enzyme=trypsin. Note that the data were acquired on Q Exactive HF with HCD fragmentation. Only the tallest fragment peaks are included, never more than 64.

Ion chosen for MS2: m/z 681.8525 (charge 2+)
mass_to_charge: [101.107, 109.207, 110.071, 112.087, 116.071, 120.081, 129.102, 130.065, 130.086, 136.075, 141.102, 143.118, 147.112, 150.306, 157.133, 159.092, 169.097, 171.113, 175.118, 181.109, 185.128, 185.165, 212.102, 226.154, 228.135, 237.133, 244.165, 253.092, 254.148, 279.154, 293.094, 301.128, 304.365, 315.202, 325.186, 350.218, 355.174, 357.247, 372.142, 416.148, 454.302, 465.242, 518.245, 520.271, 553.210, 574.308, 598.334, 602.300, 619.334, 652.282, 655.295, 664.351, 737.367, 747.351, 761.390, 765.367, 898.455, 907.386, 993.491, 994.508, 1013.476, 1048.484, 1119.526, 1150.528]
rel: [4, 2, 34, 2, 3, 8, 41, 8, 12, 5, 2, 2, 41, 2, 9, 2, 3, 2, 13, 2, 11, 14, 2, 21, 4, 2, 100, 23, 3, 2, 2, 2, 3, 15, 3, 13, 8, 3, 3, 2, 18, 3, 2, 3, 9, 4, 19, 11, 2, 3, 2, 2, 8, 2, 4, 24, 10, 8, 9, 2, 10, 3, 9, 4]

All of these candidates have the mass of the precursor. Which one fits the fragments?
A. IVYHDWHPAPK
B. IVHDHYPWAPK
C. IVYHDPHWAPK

The peptide is IVHDHYPWAPK (B). Matches among the b and y ions: 6 for A, 14 for B and 6 for C.

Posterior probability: 99%
Interpreted peaks:
| m/z | ion |
|---|---|
| 244.165 | y2 |
| 129.102 | y1-H2O |
| 147.112 | y1 |
| 110.071 | imm. H |
| 765.367 | b6 |
| 253.092 | int HD |
| 226.154 | y2-H2O |
| 598.334 | y5 |
| 315.202 | y3 |
| 185.165 | a2 |
| 350.218 | b3 |
| 130.086 | y1-NH3 |
| 602.300 | b5 |
| 898.455 | y7 |
| 1013.476 | y8 |
| 1119.526 | b9 |
| 553.210 | int HDHY |
| 355.174 | int PWA |
| 737.367 | a6 |
| 136.075 | imm. Y |
| 574.308 | a5 |
| 101.107 | imm. K |
| 761.390 | y6 |
| 1150.528 | y9 |
| 169.097 | int AP |
| 465.242 | b4 |
| 1048.484 | b8 |
| 237.133 | int VH |
| 301.128 | int HY |
| 141.102 | int AP-CO |
| 747.351 | b6-H2O |
| 159.092 | imm. W |